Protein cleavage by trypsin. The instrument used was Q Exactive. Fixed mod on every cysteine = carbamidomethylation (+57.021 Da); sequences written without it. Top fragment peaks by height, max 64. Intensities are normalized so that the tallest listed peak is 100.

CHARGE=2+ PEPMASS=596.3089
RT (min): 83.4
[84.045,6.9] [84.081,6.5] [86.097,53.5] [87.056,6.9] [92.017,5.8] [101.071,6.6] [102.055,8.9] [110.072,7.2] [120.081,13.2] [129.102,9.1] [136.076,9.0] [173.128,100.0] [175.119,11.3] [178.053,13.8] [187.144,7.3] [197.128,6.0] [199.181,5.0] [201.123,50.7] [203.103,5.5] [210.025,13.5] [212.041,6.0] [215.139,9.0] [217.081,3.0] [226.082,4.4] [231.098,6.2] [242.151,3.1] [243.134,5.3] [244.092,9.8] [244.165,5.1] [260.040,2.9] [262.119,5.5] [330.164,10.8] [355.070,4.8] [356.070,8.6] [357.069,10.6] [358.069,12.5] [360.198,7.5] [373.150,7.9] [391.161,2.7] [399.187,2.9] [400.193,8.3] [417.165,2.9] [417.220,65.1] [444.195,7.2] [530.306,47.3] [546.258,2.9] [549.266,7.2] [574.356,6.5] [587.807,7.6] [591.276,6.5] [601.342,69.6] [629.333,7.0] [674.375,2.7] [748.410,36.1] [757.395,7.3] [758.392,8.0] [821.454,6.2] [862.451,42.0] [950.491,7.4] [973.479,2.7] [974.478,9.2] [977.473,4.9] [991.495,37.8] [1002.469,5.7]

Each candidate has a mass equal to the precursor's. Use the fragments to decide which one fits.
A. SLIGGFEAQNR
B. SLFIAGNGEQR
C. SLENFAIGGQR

Answer: C (SLENFAIGGQR).

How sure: 99%
Peak annotations:
- imm E-H2O, 84.05
- imm L/I, 86.10
- imm N, 87.06
- imm Q, 101.07
- imm E, 102.06
- imm F, 120.08
- a2, 173.13
- y1, 175.12
- b2, 201.12
- internal LE-CO, 215.14
- internal EN-H2O, 226.08
- internal AIG, 242.15
- internal LE, 243.13
- internal EN, 244.09
- internal NF, 262.12
- b3, 330.16
- y3, 360.20
- internal ENF-H2O, 373.15
- internal ENF, 391.16
- y4-NH3, 400.19
- y4, 417.22
- y5, 530.31
- b5, 591.28
- y6, 601.34
- y7, 748.41
- y8, 862.45
- y9-H2O, 973.48
- y9, 991.50